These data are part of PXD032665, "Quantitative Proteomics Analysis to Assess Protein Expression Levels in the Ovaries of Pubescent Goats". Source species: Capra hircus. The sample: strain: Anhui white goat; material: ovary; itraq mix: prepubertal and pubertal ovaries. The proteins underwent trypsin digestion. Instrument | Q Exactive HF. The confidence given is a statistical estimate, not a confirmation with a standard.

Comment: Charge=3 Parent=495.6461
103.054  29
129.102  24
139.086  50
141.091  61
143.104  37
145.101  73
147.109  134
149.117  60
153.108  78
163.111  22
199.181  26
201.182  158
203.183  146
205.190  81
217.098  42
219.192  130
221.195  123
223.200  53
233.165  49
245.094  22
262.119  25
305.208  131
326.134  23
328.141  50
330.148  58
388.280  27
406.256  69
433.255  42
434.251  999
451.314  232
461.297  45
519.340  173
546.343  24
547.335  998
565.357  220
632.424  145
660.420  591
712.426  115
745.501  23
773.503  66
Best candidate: (+304.21)-ELLIFNK(+304.21) (0.99)
PTMs: an iTRAQ 8-plex tag on the N-terminus and an iTRAQ 8-plex tag on K7; Elemental formula: C56[13C]14H117N15[15N]2O17; Calculated monoisotopic mass: 1483.9224 Da; Cleavages seen: 6 of 6; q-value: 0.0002; Observed mass: 1483.916 Da
Fragment assignments:
103.054  29 [unknown]
129.102  24 [unknown]
139.086  50 [unknown]
141.091  61 [unknown]
143.104  37 [unknown]
145.101  73 [unknown]
147.109  134 [unknown]
149.117  60 [unknown]
153.108  78 [unknown]
163.111  22 [unknown]
199.181  26 [unknown]
201.182  158 [unknown]
203.183  146 [unknown]
205.190  81 [unknown]
217.098  42 [unknown]
219.192  130 [unknown]
221.195  123 [unknown]
223.200  53 [unknown]
233.165  49 [unknown]
245.094  22 [unknown]
262.119  25 [internal FN]
305.208  131 [cleaved tag]
326.134  23 [unknown]
328.141  50 [unknown]
330.148  58 [unknown]
388.280  27 [unknown]
406.256  69 [a1]
433.255  42 [unknown]
434.251  999 [b1]
451.314  232 [y1]
461.297  45 [unknown]
519.340  173 [a2]
546.343  24 [unknown]
547.335  998 [b2]
565.357  220 [y2]
632.424  145 [a3]
660.420  591 [b3]
712.426  115 [y3]
745.501  23 [unknown]
773.503  66 [b4]